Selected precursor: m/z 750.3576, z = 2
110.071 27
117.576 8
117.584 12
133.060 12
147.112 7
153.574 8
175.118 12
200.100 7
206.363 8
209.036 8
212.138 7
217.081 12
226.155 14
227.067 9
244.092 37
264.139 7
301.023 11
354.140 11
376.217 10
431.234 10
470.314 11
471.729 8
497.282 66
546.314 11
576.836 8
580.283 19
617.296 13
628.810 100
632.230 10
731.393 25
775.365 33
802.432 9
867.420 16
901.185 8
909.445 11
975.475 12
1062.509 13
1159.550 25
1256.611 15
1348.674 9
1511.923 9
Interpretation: DQPPSSLSAGEQQR
Confidence: 99%
PTMs: none
Elemental formula: C60H98N20O25
Precursor error: -0.4 ppm
Source protein: Cell division ATP-binding protein FtsE (ftsE, A0A0K2GG77)
Measured neutral mass: 1498.701 Da
Marked peaks:
y(1)	175.118
b(2)-NH3	227.067
b(2)	244.092
y(3)	431.234
y(11)^2+	580.283
y(5)	617.296
y(12)^2+	628.810
y(7)	775.365
y(9)	975.475
y(10)	1062.509
y(11)	1159.550
y(12)	1256.611
Likely co-fragmented peptide: DTHYDPASDPGAPR (2+, m/z 749.82): b(2) 217.081, b(3) 354.140, y(5) 497.282, b(5) 632.230, y(9) 867.420

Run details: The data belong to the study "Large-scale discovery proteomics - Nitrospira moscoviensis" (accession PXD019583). Species: Nitrospira moscoviensis. Sample conditions: run type: fraction series; strain: M-1; genome: NZ_CP011801.1; material: cells; medium: NOB mineral salts medium with nitrite; setting: membrane bioreactor, steady state; extract: soluble protein fraction, high pH reversed-phase fractionated; fraction: high pH fraction 2. enzyme=trypsin. Analysis was carried out on Q Exactive.